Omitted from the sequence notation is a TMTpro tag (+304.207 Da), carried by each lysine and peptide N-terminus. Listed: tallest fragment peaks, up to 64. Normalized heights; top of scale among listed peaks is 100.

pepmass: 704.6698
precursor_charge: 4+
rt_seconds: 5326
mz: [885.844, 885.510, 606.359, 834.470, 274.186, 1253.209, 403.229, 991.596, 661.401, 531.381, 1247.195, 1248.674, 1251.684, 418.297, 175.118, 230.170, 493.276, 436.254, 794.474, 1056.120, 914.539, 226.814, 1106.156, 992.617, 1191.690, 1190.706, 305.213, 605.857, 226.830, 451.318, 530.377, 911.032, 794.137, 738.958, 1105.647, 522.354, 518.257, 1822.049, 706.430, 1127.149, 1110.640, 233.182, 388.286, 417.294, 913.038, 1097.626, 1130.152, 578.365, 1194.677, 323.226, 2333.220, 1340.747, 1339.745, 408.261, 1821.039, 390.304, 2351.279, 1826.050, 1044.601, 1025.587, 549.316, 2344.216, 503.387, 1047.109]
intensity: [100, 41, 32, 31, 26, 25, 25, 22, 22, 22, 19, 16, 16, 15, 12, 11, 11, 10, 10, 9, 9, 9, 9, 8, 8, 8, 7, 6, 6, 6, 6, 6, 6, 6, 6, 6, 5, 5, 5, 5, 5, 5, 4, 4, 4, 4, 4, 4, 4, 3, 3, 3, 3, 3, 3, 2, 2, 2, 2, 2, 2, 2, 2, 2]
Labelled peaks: 175.118 is y1, 274.186 is y2, 403.229 is y3, 518.257 is y4, 1097.626 is y6, 549.316 is y6 2+, 605.857 is y7 2+, 1339.745 is y8, 991.596 is y11 2+, 661.401 is y11 3+, 1056.120 is y12 2+, 1105.647 is y13 2+, 1190.706 is y15 2+, 794.137 is y15 3+, 436.254 is b1, 493.276 is b2, 606.359 is b3, 834.470 is b5, 1044.601 is b7, 738.958 is b8 2+, 1047.109 is y12-H2O 2+, 794.474 is b9-H2O 2+, 408.261 is a1, 578.365 is a3, 305.213 is intact tag, 1106.156 is y13 2+ M+1, 1340.747 is y8 M+1
Suggested sequence: MGLVEPLKELFKDEVR
Confidence: confident
PTMs: only the fixed ones; Chemical formula: C110[13C]21H218N24[15N]6O34S; Monoisotopic mass: 2814.6499 Da; Matched intensity: 42%; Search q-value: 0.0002; Precursor neutral mass: 2814.650 Da

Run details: The digest was prepared with trypsin. MS instrument: Orbitrap Fusion Lumos.